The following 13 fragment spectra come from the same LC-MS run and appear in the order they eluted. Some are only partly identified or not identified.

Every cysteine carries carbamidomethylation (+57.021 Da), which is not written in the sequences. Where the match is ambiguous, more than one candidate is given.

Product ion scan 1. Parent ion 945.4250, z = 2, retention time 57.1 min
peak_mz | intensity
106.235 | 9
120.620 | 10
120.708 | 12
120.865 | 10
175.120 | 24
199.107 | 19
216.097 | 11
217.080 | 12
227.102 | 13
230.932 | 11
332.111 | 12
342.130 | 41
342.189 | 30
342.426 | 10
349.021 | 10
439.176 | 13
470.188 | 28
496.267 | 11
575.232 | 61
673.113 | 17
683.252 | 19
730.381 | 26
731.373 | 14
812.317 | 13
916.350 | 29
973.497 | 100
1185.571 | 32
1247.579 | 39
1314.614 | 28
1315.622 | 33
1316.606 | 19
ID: ANRPGPHSGVPDEPEDQS as its M+1 isotope
P(correct): 0.90
Theoretical neutral mass: 1887.8347 Da; From protein: Ribosome-binding factor A (rbfA, Q7WHG3)
Ions assigned:
mz,ion
575.232,y5
916.350,y8
342.189,b3
496.267,b5
730.381,b7
973.497,b10
1185.571,b12
1314.614,b13
216.097,y2-18
217.080,y2-17
332.111,y3-17
199.107,internal-EP-28
227.102,internal-EP
342.130,internal-PDE
470.188,internal-PEDQ
683.252,internal-PDEPED
1315.622,b13 13C

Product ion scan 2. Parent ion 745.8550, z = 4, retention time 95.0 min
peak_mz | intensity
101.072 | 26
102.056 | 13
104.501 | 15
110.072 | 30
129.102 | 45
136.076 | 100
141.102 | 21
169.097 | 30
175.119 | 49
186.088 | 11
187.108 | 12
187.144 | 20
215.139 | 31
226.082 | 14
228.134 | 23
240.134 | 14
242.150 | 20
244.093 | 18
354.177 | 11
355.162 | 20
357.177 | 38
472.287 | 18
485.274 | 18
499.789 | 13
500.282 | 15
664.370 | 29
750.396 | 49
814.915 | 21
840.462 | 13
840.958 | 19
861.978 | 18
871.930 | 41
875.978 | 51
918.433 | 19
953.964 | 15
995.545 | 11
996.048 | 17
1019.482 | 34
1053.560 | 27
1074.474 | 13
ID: YKAHDESNQYNEGDTVEIAEGRPISR as its M+2 isotope
P(correct): 0.85
Lower-ranked matches: another sequence or form - 0.15
Theoretical neutral mass: 2977.3802 Da; From protein: Small ribosomal subunit protein uS17 (rpsQ, Q7WRB6)
Ions assigned:
mz,ion
175.119,y1
472.287,y4
499.789,y9(2+)
664.370,y12(2+)
750.396,y14(2+)
814.915,y15(2+)
871.930,y16(2+)
228.134,y4-17(2+)
1074.474,b19-17(2+)
101.072,imm Q
102.056,imm E
110.072,imm H
136.076,imm Y

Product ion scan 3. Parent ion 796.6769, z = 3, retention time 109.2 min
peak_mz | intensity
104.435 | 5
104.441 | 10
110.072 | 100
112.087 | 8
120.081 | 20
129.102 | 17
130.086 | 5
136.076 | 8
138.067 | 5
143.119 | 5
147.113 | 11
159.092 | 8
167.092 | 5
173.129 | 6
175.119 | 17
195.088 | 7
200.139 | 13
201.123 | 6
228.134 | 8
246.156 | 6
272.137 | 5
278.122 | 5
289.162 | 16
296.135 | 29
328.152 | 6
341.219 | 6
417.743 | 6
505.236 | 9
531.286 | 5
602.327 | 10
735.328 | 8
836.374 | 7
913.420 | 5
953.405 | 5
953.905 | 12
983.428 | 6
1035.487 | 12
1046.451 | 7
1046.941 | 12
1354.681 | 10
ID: TGHWDNYRENMFTTESENR as its M+1 isotope
P(correct): 0.85
Lower-ranked matches: another sequence or form - 0.15
Theoretical neutral mass: 2386.0033 Da; From protein: Threonine--tRNA ligase (thrS, Q7WKF7)
Ions assigned:
mz,ion
175.119,y1
289.162,y2
505.236,y4
735.328,y6
836.374,y7
953.405,y15(2+)
1046.451,y16(2+)
296.135,b3
272.137,y2-17
278.122,b3-18
167.092,internal-GH-28
195.088,internal-GH
110.072,imm H
112.087,imm R-17
120.081,imm F
136.076,imm Y
159.092,imm W
953.905,y15(2+) 13C

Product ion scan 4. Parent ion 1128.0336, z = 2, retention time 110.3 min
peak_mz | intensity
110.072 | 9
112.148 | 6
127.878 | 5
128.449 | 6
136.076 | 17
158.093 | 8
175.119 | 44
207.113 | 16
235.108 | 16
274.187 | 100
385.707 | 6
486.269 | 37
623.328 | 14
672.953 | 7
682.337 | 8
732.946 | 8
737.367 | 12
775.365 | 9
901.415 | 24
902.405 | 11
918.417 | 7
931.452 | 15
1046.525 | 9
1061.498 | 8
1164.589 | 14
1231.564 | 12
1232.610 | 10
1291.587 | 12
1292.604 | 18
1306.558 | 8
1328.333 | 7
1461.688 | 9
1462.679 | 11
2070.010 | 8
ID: AYLDGSGGAAVSCLGHNHPDVR as its M+2 isotope
P(correct): 0.90
Theoretical neutral mass: 2252.0393 Da; From protein: Aminotransferase, class III (L490_3054, A0ABR4RB71)
Ions assigned:
mz,ion
175.119,y1
274.187,y2
486.269,y4
623.328,y5
737.367,y6
931.452,y8
1291.587,y11
1461.688,y13
235.108,b2
158.093,y1-17
207.113,a2
110.072,imm H
136.076,imm Y
1462.679,y13 13C

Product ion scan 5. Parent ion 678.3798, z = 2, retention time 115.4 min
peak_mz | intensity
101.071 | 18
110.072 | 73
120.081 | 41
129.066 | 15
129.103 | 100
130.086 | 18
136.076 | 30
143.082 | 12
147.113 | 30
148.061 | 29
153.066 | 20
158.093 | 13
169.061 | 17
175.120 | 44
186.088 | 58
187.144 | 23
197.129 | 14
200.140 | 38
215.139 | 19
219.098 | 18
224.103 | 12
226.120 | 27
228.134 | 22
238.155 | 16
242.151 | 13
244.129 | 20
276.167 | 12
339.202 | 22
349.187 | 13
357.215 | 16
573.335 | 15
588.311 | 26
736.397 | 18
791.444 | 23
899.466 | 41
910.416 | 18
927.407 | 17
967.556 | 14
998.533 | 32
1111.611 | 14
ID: DKLVYYPTVTR as its M+1 isotope
P(correct): 0.90
Theoretical neutral mass: 1353.7293 Da; From protein: ferredoxin--NADP(+) reductase (L490_2761, A0ABR4RJ01)
Ions assigned:
mz,ion
175.120,y1
276.167,y2
573.335,y5
736.397,y6
899.466,y7
998.533,y8
1111.611,y9
244.129,b2
357.215,b3
158.093,y1-17
226.120,b2-18
339.202,b3-18
136.076,imm Y

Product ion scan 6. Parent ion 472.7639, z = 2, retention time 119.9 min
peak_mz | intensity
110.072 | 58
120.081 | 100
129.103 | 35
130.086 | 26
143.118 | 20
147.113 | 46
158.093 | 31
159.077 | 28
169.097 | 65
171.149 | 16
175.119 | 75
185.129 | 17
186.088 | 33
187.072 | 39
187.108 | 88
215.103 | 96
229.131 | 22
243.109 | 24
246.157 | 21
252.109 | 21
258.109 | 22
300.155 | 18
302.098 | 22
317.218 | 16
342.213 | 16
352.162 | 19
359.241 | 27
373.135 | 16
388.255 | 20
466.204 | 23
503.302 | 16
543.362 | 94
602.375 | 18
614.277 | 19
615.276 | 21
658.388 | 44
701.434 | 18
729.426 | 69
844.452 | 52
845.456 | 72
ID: VDADALLAR as its M+1 isotope
P(correct): 0.99
Theoretical neutral mass: 942.5134 Da; From protein: Amino-acid acetyltransferase (argA, A0ABR4RHQ3)
Ions assigned:
mz,ion
175.119,y1
246.157,y2
359.241,y3
543.362,y5
658.388,y6
729.426,y7
844.452,y8
215.103,b2
158.093,y1-17
229.131,y2-17
342.213,y3-17
187.108,a2
159.077,internal-DA-28
185.129,internal-AL
187.072,internal-DA
258.109,internal-ADA
300.155,internal-DAL
302.098,internal-DAD
373.135,internal-DADA
845.456,y8 13C

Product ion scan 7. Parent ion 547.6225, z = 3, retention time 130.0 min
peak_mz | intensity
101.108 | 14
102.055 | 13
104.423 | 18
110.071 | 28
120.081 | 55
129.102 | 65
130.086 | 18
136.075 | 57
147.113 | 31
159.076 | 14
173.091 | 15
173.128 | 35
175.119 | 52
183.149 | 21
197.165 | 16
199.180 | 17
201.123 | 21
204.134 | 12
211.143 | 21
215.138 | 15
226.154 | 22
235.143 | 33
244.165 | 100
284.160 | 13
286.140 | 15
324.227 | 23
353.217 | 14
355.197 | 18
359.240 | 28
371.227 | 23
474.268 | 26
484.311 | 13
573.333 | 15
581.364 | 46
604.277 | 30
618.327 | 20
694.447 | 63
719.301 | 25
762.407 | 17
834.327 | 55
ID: KLEPILIDDGCE(me)PK
P(correct): 0.70
Lower-ranked matches: KLEPILIDD(me)GCEPK - 0.10; another sequence or form - 0.20
Same sequence; the site is what is uncertain.
From protein: Leucine-specific-binding protein LivK (L490_2724, A0ABR4RJF3)
Ions assigned, taking the likeliest candidate:
mz,ion
147.113,y1
244.165,y2
604.277,y5
719.301,y6
834.327,y7
371.227,b3
581.364,b5
694.447,b6
129.102,y1-18
130.086,y1-17
226.154,y2-18
353.217,b3-18
101.108,a1
324.227,internal-PIL
102.055,imm E

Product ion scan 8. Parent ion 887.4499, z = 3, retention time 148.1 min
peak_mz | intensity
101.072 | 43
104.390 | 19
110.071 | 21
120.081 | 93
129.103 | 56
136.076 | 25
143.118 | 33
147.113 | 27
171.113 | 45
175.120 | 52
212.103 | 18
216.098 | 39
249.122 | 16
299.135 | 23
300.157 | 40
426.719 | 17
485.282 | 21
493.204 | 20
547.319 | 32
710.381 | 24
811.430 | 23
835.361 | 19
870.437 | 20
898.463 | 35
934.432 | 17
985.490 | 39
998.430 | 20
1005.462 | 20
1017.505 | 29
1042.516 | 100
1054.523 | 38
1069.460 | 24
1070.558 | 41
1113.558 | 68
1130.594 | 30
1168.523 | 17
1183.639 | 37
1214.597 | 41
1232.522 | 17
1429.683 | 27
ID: NKGAQAAQTFLVSQTAGSSTYGTTLR as its M+2 isotope
P(correct): 0.80
Lower-ranked matches: NKGAQAAQTFLVSQ(deam)TAGSSTYGTTLR as its M+1 isotope - 0.10
The extra dalton could be deamidation or an isotope peak.
From protein: Fimbrial protein (L490_5450, A0ABR4RJ38)
Ions assigned, taking the likeliest candidate:
mz,ion
175.120,y1
547.319,y5
710.381,y6
811.430,y7
898.463,y8
985.490,y9
1042.516,y10
1113.558,y11
1214.597,y12
1429.683,y14
870.437,b9
1017.505,b10
1130.594,b11
426.719,b9-18(2+)
216.098,internal-SQ
249.122,internal-TF
101.072,imm Q
120.081,imm F
136.076,imm Y

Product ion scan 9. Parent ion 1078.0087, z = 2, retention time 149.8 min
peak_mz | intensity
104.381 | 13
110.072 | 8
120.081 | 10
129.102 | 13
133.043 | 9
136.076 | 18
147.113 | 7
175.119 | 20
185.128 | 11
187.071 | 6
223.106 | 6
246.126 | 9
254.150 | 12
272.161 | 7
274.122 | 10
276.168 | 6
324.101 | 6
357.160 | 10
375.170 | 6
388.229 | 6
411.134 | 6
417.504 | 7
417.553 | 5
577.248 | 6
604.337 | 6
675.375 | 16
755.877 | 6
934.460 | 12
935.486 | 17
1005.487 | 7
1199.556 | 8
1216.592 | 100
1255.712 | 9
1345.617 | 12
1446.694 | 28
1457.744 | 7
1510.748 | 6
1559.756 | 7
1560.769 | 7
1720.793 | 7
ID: LASYCLTEPNAGSDAGSLATR as its M+1 isotope
P(correct): 0.99
Theoretical neutral mass: 2153.0059 Da; From protein: Acyl-CoA dehydrogenase (L490_2433, A0ABR4RH02)
Ions assigned:
mz,ion
175.119,y1
276.168,y2
604.337,y6
675.375,y7
934.460,y10
1005.487,y11
1216.592,y13
1345.617,y14
1446.694,y15
1559.756,y16
185.128,b2
272.161,b3
1199.556,y13-17
254.150,b3-18
577.248,b5-18
187.071,internal-DA
246.126,internal-CL-28
274.122,internal-CL
324.101,internal-YC
357.160,internal-CLT-18
375.170,internal-CLT
411.134,internal-SYC
133.043,imm C(cam)
136.076,imm Y
1560.769,y16 13C

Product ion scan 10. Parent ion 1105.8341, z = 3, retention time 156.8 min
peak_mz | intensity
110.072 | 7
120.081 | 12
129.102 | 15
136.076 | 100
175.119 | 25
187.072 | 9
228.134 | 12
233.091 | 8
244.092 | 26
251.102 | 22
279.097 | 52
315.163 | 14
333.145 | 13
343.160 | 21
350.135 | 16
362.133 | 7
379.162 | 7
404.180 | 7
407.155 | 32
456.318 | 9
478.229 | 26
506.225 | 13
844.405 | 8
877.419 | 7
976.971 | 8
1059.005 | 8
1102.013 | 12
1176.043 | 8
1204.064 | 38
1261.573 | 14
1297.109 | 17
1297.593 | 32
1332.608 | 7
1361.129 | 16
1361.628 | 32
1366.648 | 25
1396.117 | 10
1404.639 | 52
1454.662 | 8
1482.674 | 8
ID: YDAGVSGAADGFSYSLSTGYGQSHGFNATNRR as its M+2 isotope
P(correct): 0.90
Theoretical neutral mass: 3312.4820 Da; From protein: TonB-dependent vitamin B12 receptor (L490_4280, A0ABR4RIZ5)
Ions assigned:
mz,ion
175.119,y1
976.971,y18(2+)
1102.013,y20(2+)
1204.064,y22(2+)
1261.573,y23(2+)
1332.608,y25(2+)
1361.129,y26(2+)
1404.639,y27(2+)
1482.674,y29(2+)
279.097,b2
350.135,b3
407.155,b4
506.225,b5
1396.117,y27-17(2+)
251.102,a2
379.162,a4
478.229,a5
187.072,internal-DA
228.134,internal-AGV
244.092,internal-DAG
315.163,internal-AGVS
343.160,internal-DAGV
110.072,imm H
120.081,imm F
136.076,imm Y
1361.628,y26(2+) 13C

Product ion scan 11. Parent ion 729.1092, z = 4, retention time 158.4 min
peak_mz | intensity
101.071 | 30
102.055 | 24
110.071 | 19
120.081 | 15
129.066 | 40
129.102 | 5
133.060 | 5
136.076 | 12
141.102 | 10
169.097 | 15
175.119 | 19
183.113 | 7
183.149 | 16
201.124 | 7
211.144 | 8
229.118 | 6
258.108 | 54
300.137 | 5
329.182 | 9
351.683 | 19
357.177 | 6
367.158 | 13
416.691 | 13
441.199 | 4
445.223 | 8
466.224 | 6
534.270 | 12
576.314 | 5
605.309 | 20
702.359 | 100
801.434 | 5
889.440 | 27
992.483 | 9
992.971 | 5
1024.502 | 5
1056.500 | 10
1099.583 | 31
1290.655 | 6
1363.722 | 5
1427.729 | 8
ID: M(ox)RHYEVVFIVHPDQSEQVPAMVER as its M+1 isotope
P(correct): 0.98
Theoretical neutral mass: 2911.4109 Da; From protein: Small ribosomal subunit protein bS6 (rpsF, Q7WL35)
Ions assigned:
mz,ion
175.119,y1
534.270,y4
605.309,y5
702.359,y6
351.683,y6(2+)
801.434,y7
441.199,b3
367.158,b5(2+)
416.691,b6(2+)
466.224,b7(2+)
1290.655,b10
1427.729,b11
992.483,b16(2+)
1056.500,b17(2+)
1363.722,b11-64
141.102,internal-PA-28
169.097,internal-PA
201.124,internal-EV-28
229.118,internal-EV
258.108,internal-EQ
300.137,internal-PAM
357.177,internal-EQV
101.071,imm Q
102.055,imm E
110.071,imm H
120.081,imm F
136.076,imm Y

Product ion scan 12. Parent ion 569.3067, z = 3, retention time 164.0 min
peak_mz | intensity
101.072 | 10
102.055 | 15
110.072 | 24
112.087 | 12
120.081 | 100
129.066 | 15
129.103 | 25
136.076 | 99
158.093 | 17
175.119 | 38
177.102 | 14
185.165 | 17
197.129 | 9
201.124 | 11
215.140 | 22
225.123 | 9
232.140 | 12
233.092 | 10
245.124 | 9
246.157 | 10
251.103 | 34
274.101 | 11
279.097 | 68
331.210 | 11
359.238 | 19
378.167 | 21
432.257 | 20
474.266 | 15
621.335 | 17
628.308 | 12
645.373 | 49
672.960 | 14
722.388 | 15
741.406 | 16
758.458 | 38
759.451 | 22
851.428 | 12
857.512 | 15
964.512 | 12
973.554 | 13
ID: AGQKQDILETFDLAR as its M+1 isotope
P(correct): 0.99
Theoretical neutral mass: 1703.8842 Da; From protein: Lon protease (lon_1, A0ABR4RBB9)
Ions assigned:
mz,ion
175.119,y1
246.157,y2
359.238,y3
474.266,y4
621.335,y5
722.388,y6
851.428,y7
964.512,y8
129.066,b2
628.308,b6
158.093,y1-17
101.072,a2
378.167,internal-ETF
102.055,imm E
112.087,imm R-17
120.081,imm F

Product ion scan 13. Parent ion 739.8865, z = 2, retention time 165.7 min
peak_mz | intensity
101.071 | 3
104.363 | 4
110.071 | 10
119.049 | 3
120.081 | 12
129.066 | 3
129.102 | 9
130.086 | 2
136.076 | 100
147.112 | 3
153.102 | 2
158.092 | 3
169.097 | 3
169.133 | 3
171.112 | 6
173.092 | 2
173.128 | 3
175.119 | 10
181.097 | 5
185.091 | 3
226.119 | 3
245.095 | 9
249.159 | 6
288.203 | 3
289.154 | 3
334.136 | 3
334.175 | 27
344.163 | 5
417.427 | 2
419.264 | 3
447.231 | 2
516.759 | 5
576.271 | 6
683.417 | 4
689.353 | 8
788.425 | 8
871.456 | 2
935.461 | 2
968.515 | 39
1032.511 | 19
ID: LGYIPM(ox)VIEQSGR
P(correct): 0.99
Theoretical neutral mass: 1477.7599 Da; From protein: ATP-dependent Clp protease proteolytic subunit (clpP, Q7WK83)
Ions assigned:
mz,ion
175.119,y1
447.231,y4
576.271,y5
689.353,y6
788.425,y7
935.461,y8
1032.511,y9
516.759,y9(2+)
171.112,b2
334.175,b3
158.092,y1-17
871.456,y8-64
968.515,y9-64
153.102,b2-18
245.095,internal-PM(ox)
344.163,internal-PM(ox)V
101.071,imm Q
136.076,imm Y

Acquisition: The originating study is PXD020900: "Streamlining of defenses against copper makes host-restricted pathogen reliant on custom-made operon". Derived from Bordetella bronchiseptica. Sample details: material: cells; medium: Stainer-Scholte medium. Proteolytic enzyme: trypsin. The peptides were measured on Q Exactive.